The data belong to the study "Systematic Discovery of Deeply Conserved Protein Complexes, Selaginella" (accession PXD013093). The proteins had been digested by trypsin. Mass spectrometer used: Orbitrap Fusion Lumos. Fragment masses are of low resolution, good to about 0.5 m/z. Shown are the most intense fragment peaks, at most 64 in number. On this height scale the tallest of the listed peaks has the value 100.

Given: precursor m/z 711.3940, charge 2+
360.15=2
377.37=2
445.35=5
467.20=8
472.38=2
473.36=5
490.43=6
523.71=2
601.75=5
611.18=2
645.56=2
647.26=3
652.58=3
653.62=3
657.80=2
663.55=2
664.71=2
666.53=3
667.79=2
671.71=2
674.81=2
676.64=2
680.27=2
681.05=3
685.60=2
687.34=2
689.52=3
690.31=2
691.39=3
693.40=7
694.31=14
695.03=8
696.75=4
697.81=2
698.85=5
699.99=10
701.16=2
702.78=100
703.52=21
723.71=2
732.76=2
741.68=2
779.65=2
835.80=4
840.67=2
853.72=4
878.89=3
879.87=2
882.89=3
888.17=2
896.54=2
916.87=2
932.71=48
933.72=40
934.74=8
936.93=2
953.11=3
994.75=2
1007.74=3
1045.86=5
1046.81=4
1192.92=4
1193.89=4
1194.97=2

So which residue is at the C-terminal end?
K, lysine.

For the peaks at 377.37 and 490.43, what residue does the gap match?
A difference of 113.06 is observed; it matches leucine or isoleucine (L/I), residue mass 113.08.

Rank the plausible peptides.
QTFLPSFLNGIGK
ID confidence: 99%

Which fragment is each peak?
377.37 is b3; 467.20 is y9++; 472.38 is b4-H2O; 490.43 is b4; 523.71 is y10++; 702.78 is precursor-H2O++; 835.80 is y8; 932.71 is y9; 934.74 is b8; 1045.86 is y10; 1046.81 is y10 isotope; 1192.92 is y11

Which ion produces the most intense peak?
At m/z 702.78 the ion is precursor-H2O++, which denotes the whole peptide after loss of water.

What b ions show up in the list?
b3, b4 and b8.